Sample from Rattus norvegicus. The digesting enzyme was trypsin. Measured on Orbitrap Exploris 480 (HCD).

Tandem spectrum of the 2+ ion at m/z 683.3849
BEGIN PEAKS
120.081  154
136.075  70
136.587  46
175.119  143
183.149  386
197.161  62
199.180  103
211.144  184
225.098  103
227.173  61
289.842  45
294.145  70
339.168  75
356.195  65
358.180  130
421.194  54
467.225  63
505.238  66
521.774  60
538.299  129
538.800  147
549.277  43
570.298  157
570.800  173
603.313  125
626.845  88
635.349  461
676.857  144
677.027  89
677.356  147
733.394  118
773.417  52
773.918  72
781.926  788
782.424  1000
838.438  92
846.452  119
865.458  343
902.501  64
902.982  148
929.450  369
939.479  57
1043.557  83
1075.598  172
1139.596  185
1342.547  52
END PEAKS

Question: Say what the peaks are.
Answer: imm F at 120.081 | imm Y at 136.075 | y1 at 175.119 | int(LP-CO) at 183.149 | a2 at 199.180 | int(LP) at 211.144 | b2 at 227.173 | int(PIM(+15.99)) at 358.180 | y8(2+) at 521.774 | y4 at 538.299 | y9(2+) at 570.298 | y9(2+) M+1 at 570.800 | y10(2+) at 626.845 | y5 at 635.349 | y6 at 782.424 | y7-CH4SO at 865.458 | y7 at 929.450 | y9-CH4SO at 1075.598 | y9 at 1139.596

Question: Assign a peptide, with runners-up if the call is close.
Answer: ILPIM(+15.99)FPSLYR (0.99)

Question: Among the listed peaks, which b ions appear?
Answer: b2.